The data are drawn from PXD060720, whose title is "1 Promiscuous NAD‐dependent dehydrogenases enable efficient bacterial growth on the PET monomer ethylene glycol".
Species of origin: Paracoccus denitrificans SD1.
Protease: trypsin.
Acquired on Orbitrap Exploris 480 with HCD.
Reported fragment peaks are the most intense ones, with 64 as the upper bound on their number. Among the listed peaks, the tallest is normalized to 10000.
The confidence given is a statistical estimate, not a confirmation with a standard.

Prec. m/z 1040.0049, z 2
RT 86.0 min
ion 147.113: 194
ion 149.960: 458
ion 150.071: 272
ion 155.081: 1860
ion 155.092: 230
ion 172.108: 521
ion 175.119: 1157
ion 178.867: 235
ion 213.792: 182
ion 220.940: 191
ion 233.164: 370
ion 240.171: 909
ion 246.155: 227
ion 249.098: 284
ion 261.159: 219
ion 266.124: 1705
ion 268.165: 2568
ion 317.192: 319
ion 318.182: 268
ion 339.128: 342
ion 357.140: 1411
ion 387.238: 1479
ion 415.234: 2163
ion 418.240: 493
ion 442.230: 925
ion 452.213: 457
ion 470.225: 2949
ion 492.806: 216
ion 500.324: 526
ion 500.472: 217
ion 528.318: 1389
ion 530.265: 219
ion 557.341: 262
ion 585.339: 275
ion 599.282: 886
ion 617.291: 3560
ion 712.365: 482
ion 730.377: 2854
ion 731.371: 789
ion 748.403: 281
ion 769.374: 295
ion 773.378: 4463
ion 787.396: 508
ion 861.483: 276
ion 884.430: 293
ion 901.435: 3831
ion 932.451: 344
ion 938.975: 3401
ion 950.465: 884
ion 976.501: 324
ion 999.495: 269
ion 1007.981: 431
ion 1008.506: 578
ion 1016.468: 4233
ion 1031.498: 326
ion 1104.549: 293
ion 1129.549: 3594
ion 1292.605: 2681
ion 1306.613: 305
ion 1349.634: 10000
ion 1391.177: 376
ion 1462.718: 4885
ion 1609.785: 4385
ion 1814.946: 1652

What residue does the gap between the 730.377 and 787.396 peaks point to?
Gap: 57.019 | Match: glycine (G) | Residue mass: 57.021

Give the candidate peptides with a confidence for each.
  SDPGLFLGYLDQPEETAAR - 99%

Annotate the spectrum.
int(PG) 155.081
y1 175.119
int(LF-CO) 233.164
y2 246.155
int(LF) 261.159
int(PGL) 268.165
y3 317.192
int(GLF) 318.182
b4-H2O 339.128
b4 357.140
int(PGLF) 415.234
y4 418.240
a5 442.230
b5-H2O 452.213
b5 470.225
int(PGLFL) 528.318
int(PGLFLG) 585.339
b6-H2O 599.282
b6 617.291
b7-H2O 712.365
b7 730.377
y7 773.378
b8 787.396
y8 901.435
b9-H2O 932.451
y17 2+ 938.975
b9 950.465
y9 1016.468
precursor-NH3 2+ 1031.498
y10 1129.549
y11 1292.605
y12 1349.634
y13 1462.718
y14 1609.785